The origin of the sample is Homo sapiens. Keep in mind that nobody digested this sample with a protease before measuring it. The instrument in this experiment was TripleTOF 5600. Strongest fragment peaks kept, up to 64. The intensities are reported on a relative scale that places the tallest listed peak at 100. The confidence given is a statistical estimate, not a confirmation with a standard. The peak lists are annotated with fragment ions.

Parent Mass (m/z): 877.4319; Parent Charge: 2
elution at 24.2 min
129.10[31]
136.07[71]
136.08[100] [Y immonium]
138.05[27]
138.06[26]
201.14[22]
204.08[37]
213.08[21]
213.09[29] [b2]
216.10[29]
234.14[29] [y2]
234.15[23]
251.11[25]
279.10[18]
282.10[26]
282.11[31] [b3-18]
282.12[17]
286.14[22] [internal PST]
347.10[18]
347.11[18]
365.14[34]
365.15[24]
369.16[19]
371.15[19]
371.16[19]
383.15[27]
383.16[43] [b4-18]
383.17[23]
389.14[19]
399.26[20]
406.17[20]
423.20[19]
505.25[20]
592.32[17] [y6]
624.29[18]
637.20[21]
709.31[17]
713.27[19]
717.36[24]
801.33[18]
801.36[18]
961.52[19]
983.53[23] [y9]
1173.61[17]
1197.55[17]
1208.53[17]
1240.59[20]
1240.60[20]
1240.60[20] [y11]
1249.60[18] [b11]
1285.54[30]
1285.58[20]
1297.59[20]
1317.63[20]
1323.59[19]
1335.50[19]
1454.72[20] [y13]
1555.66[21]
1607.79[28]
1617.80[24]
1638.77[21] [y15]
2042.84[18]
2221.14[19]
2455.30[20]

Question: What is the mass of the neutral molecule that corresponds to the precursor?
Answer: The neutral mass is 1752.849 Da, from (m/z − 1.00728) × 2.

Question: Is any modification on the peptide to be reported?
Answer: No reportable modification.

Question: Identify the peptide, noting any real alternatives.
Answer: DPSTLEQYDLSSLAKS
Assignment confidence: firm

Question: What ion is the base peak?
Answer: m/z 136.08 is identified as Y immonium, representing the immonium ion of tyrosine.

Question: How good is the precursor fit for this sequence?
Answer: The deviation from the calculated m/z of 877.4282 is +4.3 ppm.

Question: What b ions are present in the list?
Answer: b2 and b11.

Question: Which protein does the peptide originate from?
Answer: Cation-independent mannose-6-phosphate receptor (IGF2R, P11717), residues 771 to 786.